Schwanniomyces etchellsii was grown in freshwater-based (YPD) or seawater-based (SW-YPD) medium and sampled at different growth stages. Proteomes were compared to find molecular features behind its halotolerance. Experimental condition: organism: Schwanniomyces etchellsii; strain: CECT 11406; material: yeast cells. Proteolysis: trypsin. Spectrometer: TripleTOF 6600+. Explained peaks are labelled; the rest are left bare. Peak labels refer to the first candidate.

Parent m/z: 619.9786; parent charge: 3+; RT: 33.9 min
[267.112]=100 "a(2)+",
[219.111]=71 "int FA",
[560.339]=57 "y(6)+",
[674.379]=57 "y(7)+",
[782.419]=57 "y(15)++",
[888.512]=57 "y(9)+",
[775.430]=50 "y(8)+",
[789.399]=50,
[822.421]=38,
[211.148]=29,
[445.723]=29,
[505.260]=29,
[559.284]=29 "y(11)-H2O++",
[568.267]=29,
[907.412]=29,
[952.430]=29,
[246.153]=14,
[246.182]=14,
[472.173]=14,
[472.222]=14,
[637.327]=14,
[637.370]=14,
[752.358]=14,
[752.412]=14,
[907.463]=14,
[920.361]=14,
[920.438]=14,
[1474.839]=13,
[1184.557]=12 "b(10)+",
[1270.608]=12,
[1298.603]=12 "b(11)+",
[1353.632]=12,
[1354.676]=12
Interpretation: YMPIFASC(cam)LTNLAGTAK (good, 90%)
Mods: carbamidomethylation on C8; Molecular formula: C83H132N20O24S2; Precursor mass error: -1.3 ppm; Intensity explained: 52%; Cleavages seen: 5 of 16; Measured neutral mass: 1856.914 Da